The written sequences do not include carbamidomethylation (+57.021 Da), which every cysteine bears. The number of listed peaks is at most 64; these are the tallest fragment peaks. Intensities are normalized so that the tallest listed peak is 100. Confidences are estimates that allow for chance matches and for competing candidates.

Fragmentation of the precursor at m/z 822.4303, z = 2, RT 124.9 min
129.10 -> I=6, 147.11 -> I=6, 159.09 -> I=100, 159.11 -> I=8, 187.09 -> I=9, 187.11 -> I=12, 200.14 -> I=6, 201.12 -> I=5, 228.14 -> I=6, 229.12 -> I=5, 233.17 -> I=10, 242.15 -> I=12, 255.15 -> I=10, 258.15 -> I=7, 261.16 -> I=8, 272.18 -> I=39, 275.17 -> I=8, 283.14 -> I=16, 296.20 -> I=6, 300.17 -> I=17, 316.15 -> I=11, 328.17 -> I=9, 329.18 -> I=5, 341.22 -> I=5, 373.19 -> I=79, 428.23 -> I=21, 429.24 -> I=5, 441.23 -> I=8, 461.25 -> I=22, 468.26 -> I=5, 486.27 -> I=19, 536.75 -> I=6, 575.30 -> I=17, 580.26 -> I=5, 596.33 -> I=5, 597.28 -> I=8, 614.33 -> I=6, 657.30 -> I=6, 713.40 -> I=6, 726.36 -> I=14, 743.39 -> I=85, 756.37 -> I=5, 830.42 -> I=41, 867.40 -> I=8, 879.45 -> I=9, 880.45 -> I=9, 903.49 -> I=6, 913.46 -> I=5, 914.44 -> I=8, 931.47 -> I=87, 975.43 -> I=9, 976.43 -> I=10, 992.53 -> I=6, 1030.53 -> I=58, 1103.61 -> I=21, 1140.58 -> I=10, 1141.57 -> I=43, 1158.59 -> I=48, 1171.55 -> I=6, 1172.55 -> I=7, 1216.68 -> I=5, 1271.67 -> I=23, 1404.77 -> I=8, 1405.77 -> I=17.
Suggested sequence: SVWIQVTSPANWQK
Conf.: near certain
Elemental formula: C76H114N20O21
Theoretical neutral mass: 1642.8467 Da
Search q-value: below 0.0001
Protein's organism: Caenorhabditis elegans
Precursor neutral mass: 1642.846 Da
Order not shown by the fragments: S1-V2, P9-A10
Fragment ions: y1-H2O (129.10), y1 (147.11), imm. W (159.09), a2 (159.11), b2 (187.11), internal-QV-CO (200.14), internal-VT (201.12), internal-QV (228.14), internal-IQ (242.15), y2-NH3 (258.15), internal-WI-CO (272.18), y2 (275.17), internal-PAN (283.14), internal-WI (300.17), internal-QVT (329.18), internal-IQV (341.22), b3 (373.19), internal-WIQ (428.23), y3 (461.25), b4-H2O (468.26), b4 (486.27), y4 (575.30), b5-H2O (596.33), internal-PANWQ (597.28), b5 (614.33), b6 (713.40), y6-NH3 (726.36), y6 (743.39), y7 (830.42), y8-H2O (913.46), y8-NH3 (914.44), y8 (931.47), y9 (1030.53), y10-H2O (1140.58), y10-NH3 (1141.57), y10 (1158.59), y11 (1271.67)

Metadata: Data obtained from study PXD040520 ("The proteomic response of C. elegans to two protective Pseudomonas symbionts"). The sample analysed here came from Caenorhabditis elegans. About 1,500 worms per replicate were lysed with SDS/guanidinium buffer, sonicated with glass beads, reduced, alkylated and digested by SP3. Label-free DDA HCD nanoLC-MS/MS used a 2 h gradient on a 50 cm C18 column with an Orbitrap Fusion Lumos. Sample conditions: material: whole body; genotype: wild type; treatment: Pseudomonas lurida MYb11; time: 12 h post L4 (young adult); medium: peptone-free medium plates. Protein digestion was performed with trypsin. Spectra were recorded on Orbitrap Fusion Lumos using HCD fragmentation.